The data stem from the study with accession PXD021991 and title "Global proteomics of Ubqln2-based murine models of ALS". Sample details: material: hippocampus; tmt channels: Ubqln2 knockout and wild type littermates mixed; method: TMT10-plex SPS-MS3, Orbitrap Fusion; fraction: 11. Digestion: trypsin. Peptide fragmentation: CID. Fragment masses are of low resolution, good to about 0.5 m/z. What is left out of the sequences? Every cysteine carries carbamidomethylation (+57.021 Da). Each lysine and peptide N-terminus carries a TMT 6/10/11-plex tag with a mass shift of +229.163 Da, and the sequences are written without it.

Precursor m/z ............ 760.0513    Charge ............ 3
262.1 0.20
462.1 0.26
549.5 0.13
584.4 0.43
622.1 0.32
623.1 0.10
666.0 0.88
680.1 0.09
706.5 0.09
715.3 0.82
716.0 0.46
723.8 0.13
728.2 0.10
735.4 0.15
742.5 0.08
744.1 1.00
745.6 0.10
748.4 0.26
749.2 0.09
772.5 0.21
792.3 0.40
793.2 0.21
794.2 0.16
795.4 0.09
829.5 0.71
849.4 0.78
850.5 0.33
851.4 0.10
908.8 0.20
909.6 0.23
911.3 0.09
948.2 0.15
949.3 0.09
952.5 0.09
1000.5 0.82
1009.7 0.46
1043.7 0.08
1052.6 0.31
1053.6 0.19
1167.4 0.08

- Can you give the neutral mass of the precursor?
  2277.132 Da, obtained as 3 × (m/z − 1.00728).

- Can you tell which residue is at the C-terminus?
  Residue: arginine (R).

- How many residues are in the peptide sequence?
  The peptide has 20 residues.

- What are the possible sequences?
  TFQSTSSGAAYVGGICSLSR
Certainty: 0.99

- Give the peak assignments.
  y2 +SR 262.1, y4 +SL 462.1, y5 +C 622.1, y6 +I 735.4, y7 +G 792.3, y8 +G 849.4, y9 +V 948.2, b10 1167.4, b10²⁺ 584.4, b11²⁺ +Y 666.0, b12²⁺ +V 715.3, b13²⁺ +G 744.1, b14²⁺ +G 772.5, b16²⁺ +IC 908.8, b17²⁺ +S 952.5, b19²⁺ +LS 1052.6, y5 isotope 623.1, y8 isotope 850.5, y9 isotope 949.3

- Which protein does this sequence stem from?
  Disintegrin and metalloproteinase domain-containing protein 11 (Adam11, Q9R1V4, Mus musculus), residues 338 to 357.